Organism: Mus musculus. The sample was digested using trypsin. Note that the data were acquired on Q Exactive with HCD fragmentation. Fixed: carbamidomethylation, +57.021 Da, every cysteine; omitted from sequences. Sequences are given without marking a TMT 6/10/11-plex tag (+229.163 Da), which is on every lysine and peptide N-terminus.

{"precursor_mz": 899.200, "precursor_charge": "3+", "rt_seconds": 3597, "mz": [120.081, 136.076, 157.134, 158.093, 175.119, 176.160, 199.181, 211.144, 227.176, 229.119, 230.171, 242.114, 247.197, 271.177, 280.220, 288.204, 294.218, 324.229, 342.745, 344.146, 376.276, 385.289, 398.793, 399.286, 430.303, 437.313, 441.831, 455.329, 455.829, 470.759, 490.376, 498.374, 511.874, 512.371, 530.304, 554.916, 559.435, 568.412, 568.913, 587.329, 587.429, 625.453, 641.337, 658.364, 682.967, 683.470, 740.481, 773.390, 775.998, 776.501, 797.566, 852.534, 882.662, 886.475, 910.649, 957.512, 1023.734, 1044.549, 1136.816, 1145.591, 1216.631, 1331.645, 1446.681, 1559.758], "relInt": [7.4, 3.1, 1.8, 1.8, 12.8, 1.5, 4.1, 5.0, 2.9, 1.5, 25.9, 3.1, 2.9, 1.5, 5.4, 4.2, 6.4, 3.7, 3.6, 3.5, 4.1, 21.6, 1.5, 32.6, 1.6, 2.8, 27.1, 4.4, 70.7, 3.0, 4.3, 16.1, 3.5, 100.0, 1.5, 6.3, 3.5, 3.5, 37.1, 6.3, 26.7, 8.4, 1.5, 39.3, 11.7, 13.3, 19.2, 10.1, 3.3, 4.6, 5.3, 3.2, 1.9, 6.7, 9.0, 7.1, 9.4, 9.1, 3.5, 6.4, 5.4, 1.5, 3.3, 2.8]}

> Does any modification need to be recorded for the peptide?
Negative.

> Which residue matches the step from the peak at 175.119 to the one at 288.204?
Gap 113.085: leucine or isoleucine (L/I), residue mass 113.084.

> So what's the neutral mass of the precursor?
The value is 2694.578 Da, the product of (m/z − 1.00728) and 3.

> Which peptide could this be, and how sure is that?
KPLLLILDDATSALDAGNQLR - 99%

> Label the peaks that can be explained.
y1-NH3 at 158.093; y1 at 175.119; int. LL-CO at 199.181; int. PL at 211.144; int. LL at 227.176; int. LD at 229.119; whole tag at 230.171; y2-NH3 at 271.177; y2 at 288.204; b1++ at 294.218; int. PLL at 324.229; b2++ at 342.745; int. LDD at 344.146; b3++ at 399.286; int. PLLL at 437.313; b4++ at 455.829; b5++ at 512.371; y4 at 530.304; a1 at 559.435; b6++ at 568.913; y5 at 587.329; b1 at 587.429; b7++ at 625.453; y6-NH3 at 641.337; y6 at 658.364; b8++ at 682.967; b8++ isotope at 683.470; b9++ at 740.481; y7 at 773.390; b10++ at 775.998; b10++ isotope at 776.501; b3 at 797.566; y8 at 886.475; b4 at 910.649; y9 at 957.512; b5 at 1023.734; y10 at 1044.549; b6 at 1136.816; y11 at 1145.591; y12 at 1216.631; y13 at 1331.645; y14 at 1446.681; y15 at 1559.758